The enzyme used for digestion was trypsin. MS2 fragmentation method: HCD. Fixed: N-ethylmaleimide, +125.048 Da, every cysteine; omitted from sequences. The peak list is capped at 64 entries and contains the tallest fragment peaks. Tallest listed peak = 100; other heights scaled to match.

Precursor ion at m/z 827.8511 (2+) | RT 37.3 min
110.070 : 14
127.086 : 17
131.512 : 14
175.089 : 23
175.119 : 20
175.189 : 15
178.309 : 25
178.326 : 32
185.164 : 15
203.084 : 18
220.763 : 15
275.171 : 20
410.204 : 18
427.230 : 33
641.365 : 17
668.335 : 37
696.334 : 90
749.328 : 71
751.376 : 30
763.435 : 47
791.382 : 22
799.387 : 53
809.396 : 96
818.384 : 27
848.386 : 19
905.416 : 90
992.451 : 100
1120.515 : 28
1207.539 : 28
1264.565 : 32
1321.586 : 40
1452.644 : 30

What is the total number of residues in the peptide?
17 amino acid residues.

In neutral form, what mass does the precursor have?
1653.688 Da; that is (m/z − 1.00728) times 2.

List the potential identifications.
  AMMGGSQSGVGMDEAAR (prob. 0.99)

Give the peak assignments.
175.09 is a2+, 175.12 is y1+, 203.08 is b2+, 749.33 is y7+, 848.39 is y8+, 905.42 is y9+, 992.45 is y10+, 1120.52 is y11+, 1207.54 is y12+, 1264.57 is y13+, 1321.59 is y14+, 1452.64 is y15+

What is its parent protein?
Inositolphosphorylceramide synthase subunit Kei1-domain containing protein (AAT19DRAFT_8747, A0A2T0AI59, Rhodotorula toruloides), residues 228 to 244; the same sequence is also encoded elsewhere (other genes: 3).

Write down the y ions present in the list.
y1, y7, y8, y9, y10, y11, y12, y13, y14 and y15.

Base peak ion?
Assignment for m/z 992.451: y10+, i.e. the last 10 residues (SGVGMDEAAR), charge 1+.